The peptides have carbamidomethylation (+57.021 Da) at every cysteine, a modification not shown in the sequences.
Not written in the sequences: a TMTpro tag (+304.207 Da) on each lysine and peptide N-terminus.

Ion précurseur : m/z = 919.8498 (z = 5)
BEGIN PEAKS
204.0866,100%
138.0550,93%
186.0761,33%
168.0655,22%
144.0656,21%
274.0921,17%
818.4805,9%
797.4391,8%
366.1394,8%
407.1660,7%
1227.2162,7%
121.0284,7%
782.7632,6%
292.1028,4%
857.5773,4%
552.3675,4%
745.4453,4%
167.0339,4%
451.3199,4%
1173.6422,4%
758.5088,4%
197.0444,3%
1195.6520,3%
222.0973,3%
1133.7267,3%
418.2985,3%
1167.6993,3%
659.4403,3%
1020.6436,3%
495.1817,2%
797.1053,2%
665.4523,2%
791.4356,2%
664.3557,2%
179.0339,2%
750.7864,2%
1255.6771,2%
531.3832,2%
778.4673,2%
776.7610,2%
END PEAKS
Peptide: LLQVVYLHSNNITK with an N-glycan of about 2345 Da, composition not settled
Estimated probability: 90%
Precursor neutral mass: 4594.213 Da
Fragment ions:
BEGIN PEAKS
204.0866,100% ox HexNAc
138.0550,93% ox HexNAc fragment
186.0761,33% ox HexNAc-H2O
168.0655,22% ox HexNAc-2H2O
144.0656,21% ox HexNAc fragment
274.0921,17% ox NeuAc-H2O
818.4805,9% Y1+++
797.4391,8% none
366.1394,8% ox HexHexNAc
407.1660,7% none
1227.2162,7% Y1++
121.0284,7% none
782.7632,6% none
292.1028,4% ox NeuAc
857.5773,4% b5
552.3675,4% y2
745.4453,4% none
167.0339,4% none
451.3199,4% y1
1173.6422,4% none
758.5088,4% b4
197.0444,3% none
1195.6520,3% none
222.0973,3% none
1133.7267,3% b7
418.2985,3% b1
1167.6993,3% none
659.4403,3% b3
1020.6436,3% b6
495.1817,2% none
797.1053,2% none
665.4523,2% y3
791.4356,2% none
664.3557,2% none
179.0339,2% none
750.7864,2% Y0+++
1255.6771,2% none
531.3832,2% b2
778.4673,2% none
776.7610,2% none
END PEAKS

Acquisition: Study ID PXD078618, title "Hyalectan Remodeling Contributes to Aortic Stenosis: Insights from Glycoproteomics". Sample source (organism): Homo sapiens. Guanidine HCl extracts of valve leaflets; reduction, alkylation, trypsin/LysC digestion, C18 cleanup, TMTpro 16plex labelling, HILIC-Z glycopeptide enrichment into 16 fractions; nanoLC C18 on Orbitrap Ascend with HCD-alt-EThcD. Experimental condition: material: aortic valve leaflet; extract: guanidine HCl extract, glycopeptide enriched (HILIC-Z); multiplexed groups: control valve, noncalcified and calcified regions of diseased valve, pooled reference. Enzyme used for proteolysis: trypsin. The measurements used Orbitrap Ascend as the mass spectrometer and HCD for fragmentation.